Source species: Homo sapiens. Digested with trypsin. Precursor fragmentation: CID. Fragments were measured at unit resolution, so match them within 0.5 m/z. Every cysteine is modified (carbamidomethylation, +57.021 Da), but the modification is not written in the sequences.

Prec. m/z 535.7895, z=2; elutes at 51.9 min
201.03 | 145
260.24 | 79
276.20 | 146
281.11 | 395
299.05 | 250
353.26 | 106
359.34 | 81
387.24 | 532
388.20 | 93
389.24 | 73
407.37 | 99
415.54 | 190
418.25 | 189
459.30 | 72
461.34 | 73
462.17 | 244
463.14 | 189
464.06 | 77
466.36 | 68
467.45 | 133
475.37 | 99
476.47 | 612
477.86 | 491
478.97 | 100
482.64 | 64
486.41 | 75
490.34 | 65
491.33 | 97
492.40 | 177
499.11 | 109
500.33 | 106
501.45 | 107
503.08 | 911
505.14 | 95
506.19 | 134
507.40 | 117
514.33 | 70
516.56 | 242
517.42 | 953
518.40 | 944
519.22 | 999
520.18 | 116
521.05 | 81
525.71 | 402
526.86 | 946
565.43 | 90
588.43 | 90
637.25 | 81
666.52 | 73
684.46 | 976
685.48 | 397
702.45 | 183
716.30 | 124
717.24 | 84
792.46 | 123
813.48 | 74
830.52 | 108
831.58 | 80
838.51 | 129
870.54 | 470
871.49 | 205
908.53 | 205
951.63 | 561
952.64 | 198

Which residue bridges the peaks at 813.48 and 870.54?
Taking the difference yields 57.06, in agreement with glycine (G), residue mass 57.02.

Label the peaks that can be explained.
459.30 (y4), 684.46 (y6 +PK), 813.48 (y7 +E), 407.37 (y7 2+), 870.54 (y8 +G), 486.41 (y9 2+ +T), 201.03 (b2 +VT), 387.24 (b4 +GE), 838.51 (b8), 951.63 (b9 +I), 476.47 (b9 2+), 666.52 (y6-H2O), 466.36 (b5-H2O), 359.34 (a4), 526.86 (p-H2O 2+), 388.20 (b4 isotope), 685.48 (y6 isotope), 871.49 (y8 isotope), 952.64 (b9 isotope)

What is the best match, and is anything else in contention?
VTGEPKPEIT (prob. 99%)